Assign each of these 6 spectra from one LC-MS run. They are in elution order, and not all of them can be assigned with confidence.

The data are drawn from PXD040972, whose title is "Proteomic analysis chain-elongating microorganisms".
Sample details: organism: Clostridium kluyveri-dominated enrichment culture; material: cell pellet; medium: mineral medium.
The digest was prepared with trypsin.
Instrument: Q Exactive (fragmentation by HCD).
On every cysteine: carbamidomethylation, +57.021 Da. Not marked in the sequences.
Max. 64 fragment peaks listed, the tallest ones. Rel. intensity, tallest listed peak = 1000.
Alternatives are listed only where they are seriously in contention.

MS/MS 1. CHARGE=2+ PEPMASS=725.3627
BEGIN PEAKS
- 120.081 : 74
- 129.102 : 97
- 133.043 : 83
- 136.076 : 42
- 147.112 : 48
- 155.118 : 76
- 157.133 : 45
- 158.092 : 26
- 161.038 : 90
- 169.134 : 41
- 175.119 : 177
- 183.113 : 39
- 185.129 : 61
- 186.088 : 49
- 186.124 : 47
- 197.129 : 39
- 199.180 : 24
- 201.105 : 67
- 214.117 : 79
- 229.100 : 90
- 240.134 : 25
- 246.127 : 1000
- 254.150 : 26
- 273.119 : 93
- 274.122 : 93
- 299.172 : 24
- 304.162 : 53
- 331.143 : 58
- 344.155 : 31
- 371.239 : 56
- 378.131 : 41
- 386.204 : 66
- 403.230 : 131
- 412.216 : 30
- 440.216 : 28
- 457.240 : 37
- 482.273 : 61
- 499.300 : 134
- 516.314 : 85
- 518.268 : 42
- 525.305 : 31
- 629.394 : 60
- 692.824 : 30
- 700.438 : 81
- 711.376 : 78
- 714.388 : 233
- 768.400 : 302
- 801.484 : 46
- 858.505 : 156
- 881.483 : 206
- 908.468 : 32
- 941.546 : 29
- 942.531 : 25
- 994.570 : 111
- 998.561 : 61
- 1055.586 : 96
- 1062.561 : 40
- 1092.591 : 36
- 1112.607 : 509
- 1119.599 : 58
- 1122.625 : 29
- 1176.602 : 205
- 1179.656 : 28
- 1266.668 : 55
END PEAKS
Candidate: CIGGGM(ox)GTALIVER
Confidence: 0.99
Mass error: -0.5 ppm | Bond coverage: 11 of 13 | Neutral mass: 1448.711 Da
Fragment ions: 246.127 is a2+; 1112.607 is y12-CH4SO+; 1176.602 is y12+; 175.119 is y1+; 858.505 is y8+; 403.230 is y3+; 1055.586 is y11-CH4SO+; 274.122 is b2+; 516.314 is y4+; 133.043 is a1+; 700.438 is y6+; 386.204 is y3-NH3+; 185.129 is int AL; 998.561 is y10-CH4SO+; 629.394 is y5+; 331.143 is b3+; 304.162 is y2+; 801.484 is y7+; 157.133 is int AL-CO; 1062.561 is y10+; 941.546 is y9-CH4SO+; 158.092 is y1-NH3+

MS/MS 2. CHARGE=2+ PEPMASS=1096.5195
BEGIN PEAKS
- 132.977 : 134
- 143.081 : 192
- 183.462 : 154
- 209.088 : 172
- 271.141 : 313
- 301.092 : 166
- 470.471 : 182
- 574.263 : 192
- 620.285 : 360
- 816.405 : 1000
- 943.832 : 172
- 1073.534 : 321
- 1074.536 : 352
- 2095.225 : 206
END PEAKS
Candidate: AAQVMM(ox)ENNIGSLPVCQQGK as its M+1 isotope
Confidence: 0.45
Other candidates: AAQVM(ox)MENNIGSLPVCQQGK as its M+1 isotope, probability 0.45
The doubt is over which residue is modified.
Neutral mass: 2191.024 Da (M+1 peak)
Fragment ions under the best match: 816.405 is y7+; 620.285 is y5+; 1074.536 is y10+ isotope; 1073.534 is y10+; 271.141 is b3+; 143.081 is b2+

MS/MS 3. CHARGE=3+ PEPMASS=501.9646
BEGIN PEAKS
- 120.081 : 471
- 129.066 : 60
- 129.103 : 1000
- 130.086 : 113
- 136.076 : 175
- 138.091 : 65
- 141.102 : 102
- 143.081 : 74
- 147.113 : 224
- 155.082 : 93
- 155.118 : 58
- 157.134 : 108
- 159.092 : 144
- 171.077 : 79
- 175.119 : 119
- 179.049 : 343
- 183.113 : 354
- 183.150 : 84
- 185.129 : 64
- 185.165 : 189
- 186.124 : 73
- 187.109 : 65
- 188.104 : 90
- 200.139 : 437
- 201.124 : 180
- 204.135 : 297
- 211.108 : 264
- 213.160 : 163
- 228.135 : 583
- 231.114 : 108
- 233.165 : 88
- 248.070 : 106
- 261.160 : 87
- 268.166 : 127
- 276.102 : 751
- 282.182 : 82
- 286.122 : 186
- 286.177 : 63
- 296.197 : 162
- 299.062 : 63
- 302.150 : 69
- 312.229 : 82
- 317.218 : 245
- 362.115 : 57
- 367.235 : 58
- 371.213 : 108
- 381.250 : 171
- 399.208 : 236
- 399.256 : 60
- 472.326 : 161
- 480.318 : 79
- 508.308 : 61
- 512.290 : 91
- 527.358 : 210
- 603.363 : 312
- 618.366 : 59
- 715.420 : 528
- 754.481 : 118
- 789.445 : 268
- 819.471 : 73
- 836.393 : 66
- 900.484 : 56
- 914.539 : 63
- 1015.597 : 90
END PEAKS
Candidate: LNIFTAKPGMIIGK as its M+1 isotope
Confidence: 0.99
Bond coverage: 7 of 13 | Neutral mass: 1502.872 Da (M+1 peak)
Fragment ions: 129.103 is y1-H2O+; 228.135 is b2+; 715.420 is y7+; 120.081 is F immonium; 200.139 is a2+; 204.135 is y2+; 211.108 is b2-NH3+; 317.218 is y3+; 399.208 is int PGMI; 147.113 is y1+; 286.122 is int PGM; 130.086 is y1-NH3+; 512.290 is int PGMII; 1015.597 is y10+; 186.124 is y2-H2O+; 187.109 is y2-NH3+; 508.308 is y10++; 618.366 is y6+

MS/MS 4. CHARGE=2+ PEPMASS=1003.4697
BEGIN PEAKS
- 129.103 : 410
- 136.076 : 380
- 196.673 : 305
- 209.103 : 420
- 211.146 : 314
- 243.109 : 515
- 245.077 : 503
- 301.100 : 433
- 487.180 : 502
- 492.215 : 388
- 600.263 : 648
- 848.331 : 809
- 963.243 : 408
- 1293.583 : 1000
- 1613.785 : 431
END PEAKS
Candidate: N(deam)ENQIIPLYDDEDIEGK
Confidence: 0.80
Other candidates: anything else, probability 0.20
Neutral mass: 2004.925 Da
Fragment ions: 1293.583 is y11+; 600.263 is b5+; 243.109 is int NQ; 245.077 is b2+; 487.180 is b4+; 129.103 is y1-H2O+; 136.076 is Y immonium; 211.146 is int IP

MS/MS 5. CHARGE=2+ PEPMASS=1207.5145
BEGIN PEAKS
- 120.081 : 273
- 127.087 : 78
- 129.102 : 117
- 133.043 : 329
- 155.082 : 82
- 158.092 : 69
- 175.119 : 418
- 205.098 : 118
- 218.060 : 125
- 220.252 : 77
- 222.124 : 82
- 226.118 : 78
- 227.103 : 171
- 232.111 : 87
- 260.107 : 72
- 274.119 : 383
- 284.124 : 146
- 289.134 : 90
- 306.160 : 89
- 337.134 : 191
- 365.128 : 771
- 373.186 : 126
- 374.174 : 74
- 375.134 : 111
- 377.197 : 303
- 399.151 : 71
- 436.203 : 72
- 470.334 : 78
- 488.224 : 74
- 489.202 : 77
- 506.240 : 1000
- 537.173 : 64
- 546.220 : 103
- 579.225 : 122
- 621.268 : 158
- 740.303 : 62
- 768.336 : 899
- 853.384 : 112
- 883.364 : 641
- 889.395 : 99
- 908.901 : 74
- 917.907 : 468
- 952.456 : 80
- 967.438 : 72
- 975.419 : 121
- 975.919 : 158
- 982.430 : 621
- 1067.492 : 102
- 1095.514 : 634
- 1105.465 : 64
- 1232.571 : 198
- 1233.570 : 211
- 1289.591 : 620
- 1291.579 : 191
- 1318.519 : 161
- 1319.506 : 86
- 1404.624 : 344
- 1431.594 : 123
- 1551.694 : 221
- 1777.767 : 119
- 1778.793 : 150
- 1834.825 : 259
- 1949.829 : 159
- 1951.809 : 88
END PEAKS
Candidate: FGCVDGPEFDGHLVDFDEAMR as its M+1 isotope
Confidence: 0.99
Bond coverage: 18 of 20 | Neutral mass: 2413.014 Da (M+1 peak)
Fragment ions: 506.240 is y4+; 768.336 is y6+; 365.128 is b3+; 883.364 is y7+; 1095.514 is y9+; 982.430 is y8+; 1289.591 is y11+; 917.907 is y16++; 175.119 is y1+; 1404.624 is y12+; 133.043 is C(cam) immonium; 377.197 is y3+; 120.081 is F immonium; 1834.825 is y16+; 1551.694 is y13+; 1233.570 is y10+ isotope; 1232.571 is y10+; 337.134 is a3+; 227.103 is int PE; 1318.519 is b12+; 1949.829 is y17+; 621.268 is y5+; 975.919 is y17++ isotope; 284.124 is int GPE; 218.060 is int GC; 1431.594 is b13+; 579.225 is b5+; 975.419 is y17++; 205.098 is b2+; 375.134 is int CVD; 546.220 is int PEFDG; 889.395 is y15++; 289.134 is y2-NH3+; 306.160 is y2+; 232.111 is int CV-CO; 155.082 is int GP; 127.087 is int GP-CO; 489.202 is int PEFD; 908.901 is y16-H2O++; 374.174 is int PEF; 488.224 is y4-H2O+; 260.107 is int CV; 399.151 is int DGPE; 158.092 is y1-NH3+

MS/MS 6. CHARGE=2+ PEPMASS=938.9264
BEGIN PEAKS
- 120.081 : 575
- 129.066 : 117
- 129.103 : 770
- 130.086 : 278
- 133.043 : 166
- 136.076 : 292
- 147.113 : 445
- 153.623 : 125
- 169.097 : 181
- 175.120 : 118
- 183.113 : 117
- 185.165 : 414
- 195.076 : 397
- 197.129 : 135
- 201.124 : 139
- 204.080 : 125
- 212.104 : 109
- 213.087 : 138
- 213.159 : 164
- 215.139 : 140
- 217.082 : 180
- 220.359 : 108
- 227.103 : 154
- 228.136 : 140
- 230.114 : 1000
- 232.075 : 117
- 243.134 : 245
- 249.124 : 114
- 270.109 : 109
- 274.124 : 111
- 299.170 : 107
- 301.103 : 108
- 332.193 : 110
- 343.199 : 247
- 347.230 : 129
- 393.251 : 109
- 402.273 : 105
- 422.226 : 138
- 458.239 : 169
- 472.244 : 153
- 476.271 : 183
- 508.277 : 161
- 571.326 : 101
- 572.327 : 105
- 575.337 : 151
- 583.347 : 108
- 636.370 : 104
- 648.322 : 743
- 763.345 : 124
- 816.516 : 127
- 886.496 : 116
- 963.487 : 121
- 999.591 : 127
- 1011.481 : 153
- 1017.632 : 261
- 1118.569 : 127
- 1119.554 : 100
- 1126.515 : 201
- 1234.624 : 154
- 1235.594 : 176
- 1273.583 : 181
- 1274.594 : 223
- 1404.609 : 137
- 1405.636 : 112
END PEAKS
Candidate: TQLEMFDDMEKDFVK as its M+1 isotope
Confidence: 0.99
Bond coverage: 10 of 14 | Neutral mass: 1875.838 Da (M+1 peak)
Fragment ions: 230.114 is b2+; 129.103 is y1-H2O+; 120.081 is F immonium; 147.113 is y1+; 130.086 is y1-NH3+; 343.199 is b3+; 1274.594 is y10+ isotope; 1126.515 is y9+; 1273.583 is y10+; 508.277 is y4+; 472.244 is b4+; 1011.481 is y8+; 213.087 is b2-NH3+; 1404.609 is y11+; 212.104 is b2-H2O+; 393.251 is y3+; 636.370 is y5+